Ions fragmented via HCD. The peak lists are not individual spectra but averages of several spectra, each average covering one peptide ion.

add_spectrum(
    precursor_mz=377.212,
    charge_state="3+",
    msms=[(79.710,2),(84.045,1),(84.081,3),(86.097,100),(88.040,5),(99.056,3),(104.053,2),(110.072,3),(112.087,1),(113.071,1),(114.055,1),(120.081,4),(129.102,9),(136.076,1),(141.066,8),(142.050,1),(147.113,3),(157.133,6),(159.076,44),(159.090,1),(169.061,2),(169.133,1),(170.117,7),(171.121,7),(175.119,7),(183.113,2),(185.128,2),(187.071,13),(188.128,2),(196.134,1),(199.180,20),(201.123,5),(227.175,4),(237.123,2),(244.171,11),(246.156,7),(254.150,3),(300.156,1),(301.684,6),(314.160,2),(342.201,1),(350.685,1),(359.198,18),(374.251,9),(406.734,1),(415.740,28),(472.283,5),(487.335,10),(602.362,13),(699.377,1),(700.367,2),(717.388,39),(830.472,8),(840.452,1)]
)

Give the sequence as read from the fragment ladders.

The precursor ion at m/z 377.212 carries charge 3+, so its neutral mass is 1128.614 Da.

Stepping through the y ions from the C-terminus, beginning from water plus a proton (19.018):
y1 175.119: +156.101 = R
y2 246.156: +71.037 = A
y3 374.251: +128.095 = K
y4 487.335: +113.084 = L/I
y5 602.362: +115.027 = D
y6 717.388: +115.026 = D
y7 830.472: +113.084 = L/I
From: last y ion; to: whole peptide (MH+); difference: 299.15 = maybe L/I + W; order not shown

b series | from N-terminus | start H+ (1.007):
b(n) 187.071: +186.064 = maybe W, or A + D, or E + G; order not shown
b(n) 300.156: +113.085 = L/I

From these steps alone: <gap 186.064>LLDDLKAR. Read L as L or I.

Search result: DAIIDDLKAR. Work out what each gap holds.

DA weighs 186.064, for the gap of 186.064.
The peptide's calculated mass is 1128.614 Da.

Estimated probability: 0.99
Explained peaks: 84.081 -> Imm-K-NH3 | 86.097 -> Imm-L/I | 88.040 -> a1 | 112.087 -> Imm-R-NH3 | 157.133 -> AI-CO internal | 159.076 -> a2 | 169.061 -> b2-H2O | 175.119 -> y1 | 185.128 -> AI internal | 187.071 -> b2 | 199.180 -> II-CO internal | 227.175 -> II internal | 244.171 -> y4++ | 246.156 -> y2 | 300.156 -> b3 | 301.684 -> y5++ | 342.201 -> IID internal | 350.685 -> y6-NH3++ | 359.198 -> y6++ | 374.251 -> y3 | 406.734 -> y7-H2O++ | 415.740 -> y7++ | 472.283 -> y8++ | 487.335 -> y4 | 602.362 -> y5 | 699.377 -> y6-H2O | 700.367 -> y6-NH3 | 717.388 -> y6 | 830.472 -> y7